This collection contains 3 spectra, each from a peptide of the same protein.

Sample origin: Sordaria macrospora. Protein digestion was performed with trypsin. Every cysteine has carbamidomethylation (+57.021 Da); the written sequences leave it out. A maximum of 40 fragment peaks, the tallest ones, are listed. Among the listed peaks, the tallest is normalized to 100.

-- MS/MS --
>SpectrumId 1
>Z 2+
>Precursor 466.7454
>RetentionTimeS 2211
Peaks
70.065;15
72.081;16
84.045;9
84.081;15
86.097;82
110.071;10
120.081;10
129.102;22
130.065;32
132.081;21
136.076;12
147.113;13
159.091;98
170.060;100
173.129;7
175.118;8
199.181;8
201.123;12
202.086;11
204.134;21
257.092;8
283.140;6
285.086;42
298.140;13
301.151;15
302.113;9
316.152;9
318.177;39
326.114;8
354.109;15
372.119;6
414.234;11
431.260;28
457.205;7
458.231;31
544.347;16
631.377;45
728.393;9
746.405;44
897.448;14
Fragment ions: 147.113 -> y1 +K | 204.134 -> y2 +G | 318.177 -> y3 +N | 431.260 -> y4 +L | 544.347 -> y5 +L | 631.377 -> y6 +S | 746.405 -> y7 +D | 302.113 -> b2 +WD | 129.102 -> y1-H2O | 301.151 -> y3-NH3 | 414.234 -> y4-NH3 | 728.393 -> y7-H2O | 458.231 -> parent-NH3^2 | 173.129 -> internal SL-CO | 201.123 -> internal SL | 298.140 -> internal DSL-H2O | 316.152 -> internal DSL | 84.081 -> imm. K-NH3 | 86.097 -> imm. L/I | 159.091 -> imm. W
Possible peptides: {"WDSLLNGK": "99%"}

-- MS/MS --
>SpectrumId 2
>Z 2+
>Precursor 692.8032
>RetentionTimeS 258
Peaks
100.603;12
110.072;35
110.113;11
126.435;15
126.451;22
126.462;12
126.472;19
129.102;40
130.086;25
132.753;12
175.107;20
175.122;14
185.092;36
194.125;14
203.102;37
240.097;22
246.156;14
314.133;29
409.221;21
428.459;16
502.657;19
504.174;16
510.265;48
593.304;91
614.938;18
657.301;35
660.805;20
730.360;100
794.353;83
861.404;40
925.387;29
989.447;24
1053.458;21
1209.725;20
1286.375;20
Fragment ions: 175.122 -> y1 +R | 246.156 -> y2 +A | 409.221 -> y3 +Y | 510.265 -> y4 +T | 657.301 -> y5 +M[+15.9949] | 794.353 -> y6 +H | 925.387 -> y7 +M | 1053.458 -> y8 +Q | 203.102 -> b2 +TT | 593.304 -> y5-CH4SO | 730.360 -> y6-CH4SO | 861.404 -> y7-CH4SO | 185.092 -> b2-H2O | 314.133 -> b3-H2O | 175.107 -> a2 | 660.805 -> parent-CH4SO^2 | 110.072 -> imm. H
Possible peptides: {"TTEQMHM[+15.9949]TYAR": "99%"}

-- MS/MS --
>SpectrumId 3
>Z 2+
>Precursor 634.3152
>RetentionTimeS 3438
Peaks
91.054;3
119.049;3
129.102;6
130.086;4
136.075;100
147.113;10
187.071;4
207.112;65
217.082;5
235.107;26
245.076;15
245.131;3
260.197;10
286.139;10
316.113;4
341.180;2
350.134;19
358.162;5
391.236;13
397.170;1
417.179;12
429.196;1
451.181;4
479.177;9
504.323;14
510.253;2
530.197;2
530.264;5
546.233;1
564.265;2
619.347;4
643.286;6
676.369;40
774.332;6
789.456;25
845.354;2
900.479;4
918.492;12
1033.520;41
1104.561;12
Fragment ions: 147.113 -> y1 +K | 260.197 -> y2 +I | 391.236 -> y3 +M | 504.323 -> y4 +I | 619.347 -> y5 +D | 676.369 -> y6 +G | 789.456 -> y7 +I | 918.492 -> y8 +E | 1033.520 -> y9 +D | 1104.561 -> y10 +A | 235.107 -> b2 +YA | 350.134 -> b3 +D | 479.177 -> b4 +E | 129.102 -> y1-H2O | 130.086 -> y1-NH3 | 900.479 -> y8-H2O | 207.112 -> a2 | 451.181 -> a4 | 187.071 -> internal AD | 217.082 -> internal DE-CO | 245.076 -> internal DE | 245.131 -> internal IM | 286.139 -> internal IGD | 316.113 -> internal ADE | 358.162 -> internal DEI | 417.179 -> internal GDIM | 429.196 -> internal ADEI | 136.075 -> imm. Y
Possible peptides: {"YADEIGDIMIK": "99%"}

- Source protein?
  Gylcosyl hydrolase 115 C-terminal domain-containing protein (SMACR_06373, A0A8S8ZMS3).

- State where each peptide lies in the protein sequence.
  TTEQMHMTYAR (476-486), YADEIGDIMIK (540-550), WDSLLNGK (661-668).

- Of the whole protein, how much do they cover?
  They account for 30 of the protein's 1082 residues (3%).